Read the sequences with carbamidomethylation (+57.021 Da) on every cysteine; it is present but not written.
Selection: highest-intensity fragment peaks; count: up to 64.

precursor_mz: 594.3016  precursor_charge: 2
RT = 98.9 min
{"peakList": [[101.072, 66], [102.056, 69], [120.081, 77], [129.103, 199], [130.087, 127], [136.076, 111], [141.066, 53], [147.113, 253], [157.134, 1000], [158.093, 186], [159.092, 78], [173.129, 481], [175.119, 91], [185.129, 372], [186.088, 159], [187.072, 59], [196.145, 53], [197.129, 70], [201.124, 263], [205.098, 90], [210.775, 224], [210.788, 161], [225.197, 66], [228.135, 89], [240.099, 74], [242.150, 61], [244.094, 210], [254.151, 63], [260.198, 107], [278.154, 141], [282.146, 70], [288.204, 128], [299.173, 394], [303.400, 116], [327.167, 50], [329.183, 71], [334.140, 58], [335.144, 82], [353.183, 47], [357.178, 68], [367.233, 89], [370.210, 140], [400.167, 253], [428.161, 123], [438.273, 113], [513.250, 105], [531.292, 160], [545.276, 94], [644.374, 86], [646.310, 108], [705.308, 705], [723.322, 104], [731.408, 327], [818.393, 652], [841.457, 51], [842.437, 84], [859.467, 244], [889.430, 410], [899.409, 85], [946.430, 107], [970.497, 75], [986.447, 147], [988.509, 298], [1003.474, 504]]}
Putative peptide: ALNALCN(-nh3)GLMK
Match confidence: moderate, 70%
Other contenders: something else (very weak, 30%)
Neutral mass: 1186.589 Da
Fragment assignments:
ion	m/z
y1-H2O+	129.103
y1-NH3+	130.087
y1+	147.113
a2+	157.134
int(NA-CO)	158.093
b2+	185.129
int(NA)	186.088
int(LN)	228.135
y2+	278.154
b3-NH3+	282.146
b3+	299.173
b4-NH3+	353.183
b4+	370.210
int(LCN(-nh3)G)	428.161
y5+	545.276
y6+	705.308
b7-NH3+	723.322
y7+	818.393
y8+	889.430
y9-NH3+	986.447
y9+	1003.474

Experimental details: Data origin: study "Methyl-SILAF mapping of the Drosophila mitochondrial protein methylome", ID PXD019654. Material from Drosophila melanogaster was analysed. The proteins were cleaved with trypsin. Ion dissociation was performed by HCD.